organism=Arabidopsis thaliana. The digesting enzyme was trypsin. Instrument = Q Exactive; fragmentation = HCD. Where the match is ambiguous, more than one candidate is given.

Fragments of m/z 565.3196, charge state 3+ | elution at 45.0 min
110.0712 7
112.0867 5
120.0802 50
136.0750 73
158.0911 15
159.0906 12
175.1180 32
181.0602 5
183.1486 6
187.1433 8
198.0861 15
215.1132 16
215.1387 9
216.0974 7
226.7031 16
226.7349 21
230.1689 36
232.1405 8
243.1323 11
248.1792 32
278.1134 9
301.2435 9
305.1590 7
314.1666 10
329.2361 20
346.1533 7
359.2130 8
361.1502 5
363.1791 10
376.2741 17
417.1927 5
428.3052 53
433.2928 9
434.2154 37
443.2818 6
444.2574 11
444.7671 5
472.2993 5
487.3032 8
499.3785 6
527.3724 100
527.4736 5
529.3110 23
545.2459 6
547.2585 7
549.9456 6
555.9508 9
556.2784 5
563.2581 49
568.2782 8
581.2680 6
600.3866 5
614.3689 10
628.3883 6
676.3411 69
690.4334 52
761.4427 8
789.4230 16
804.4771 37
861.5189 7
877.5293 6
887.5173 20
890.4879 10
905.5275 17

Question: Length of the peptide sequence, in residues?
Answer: It has 13 residues.

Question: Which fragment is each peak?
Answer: {"y1 +R": 175.1180, "y2 +G": 232.1405, "y3 +M": 363.1791, "y4 +A": 434.2154, "y5 +E": 563.2581, "y6 +L": 676.3411, "y7 +L": 789.4230, "b1 +[TMT6plex]-V": 329.2361, "b2 +V": 428.3052, "b3 +V": 527.3724, "b4 +Y": 690.4334, "b5 +N": 804.4771, "b6 +T": 905.5275, "y1-NH3": 158.0911, "y2-NH3": 215.1132, "y3-NH3": 346.1533, "y4-NH3": 417.1927, "y5-H2O": 545.2459, "b6-H2O": 887.5173, "a1": 301.2435, "a3": 499.3785, "a6": 877.5293, "internal TL-CO": 187.1433, "internal NT-H2O": 198.0861, "internal TL": 215.1387, "internal NT": 216.0974, "internal LE": 243.1323, "internal YN": 278.1134, "internal LEA": 314.1666, "immonium R-NH3": 112.0867, "immonium Y": 136.0750, "cleaved tag": 230.1689}

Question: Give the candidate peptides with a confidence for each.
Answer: [TMT6plex]-VVVYNTLLEAMGR
Reliability: confident